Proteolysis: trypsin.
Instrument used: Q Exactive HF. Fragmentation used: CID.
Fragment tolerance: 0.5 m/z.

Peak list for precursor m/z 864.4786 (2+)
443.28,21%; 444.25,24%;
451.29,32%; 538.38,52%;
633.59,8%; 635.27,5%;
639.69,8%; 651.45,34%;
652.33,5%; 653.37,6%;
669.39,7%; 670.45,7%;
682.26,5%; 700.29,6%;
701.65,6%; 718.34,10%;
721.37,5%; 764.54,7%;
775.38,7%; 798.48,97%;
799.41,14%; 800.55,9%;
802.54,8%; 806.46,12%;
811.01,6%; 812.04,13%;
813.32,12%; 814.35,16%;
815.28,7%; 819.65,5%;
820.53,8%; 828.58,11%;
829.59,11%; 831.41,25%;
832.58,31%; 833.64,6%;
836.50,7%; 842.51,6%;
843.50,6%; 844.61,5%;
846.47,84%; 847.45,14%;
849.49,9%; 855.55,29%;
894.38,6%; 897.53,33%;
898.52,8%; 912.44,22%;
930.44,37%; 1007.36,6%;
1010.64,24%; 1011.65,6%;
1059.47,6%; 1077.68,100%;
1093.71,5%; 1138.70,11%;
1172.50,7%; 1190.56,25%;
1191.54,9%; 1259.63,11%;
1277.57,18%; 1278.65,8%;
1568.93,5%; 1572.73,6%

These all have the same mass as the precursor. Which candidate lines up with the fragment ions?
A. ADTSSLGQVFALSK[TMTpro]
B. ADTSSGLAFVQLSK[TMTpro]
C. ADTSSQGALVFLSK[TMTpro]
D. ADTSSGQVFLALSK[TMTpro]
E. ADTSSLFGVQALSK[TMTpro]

Option C. A count of matched b and y ions gives 9 for A, 9 for B, 16 for C, 9 for D and 9 for E.

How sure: 99%
Annotation: 444.25 = b5-H2O, 451.29 = y1, 538.38 = y2, 651.45 = y3, 652.33 = y3+i, 700.29 = b8-H2O, 718.34 = b8, 798.48 = y4, 799.41 = y4+i, 813.32 = b9-H2O, 814.35 = b9-NH3, 815.28 = b9-NH3+i, 831.41 = b9, 855.55 = precursor-H2O^2, 897.53 = y5, 898.52 = y5+i, 912.44 = b10-H2O, 930.44 = b10, 1010.64 = y6, 1011.65 = y6+i, 1059.47 = b11-H2O, 1077.68 = b11, 1138.70 = y8, 1172.50 = b12-H2O, 1190.56 = b12, 1191.54 = b12+i, 1259.63 = b13-H2O, 1277.57 = b13, 1278.65 = b13+i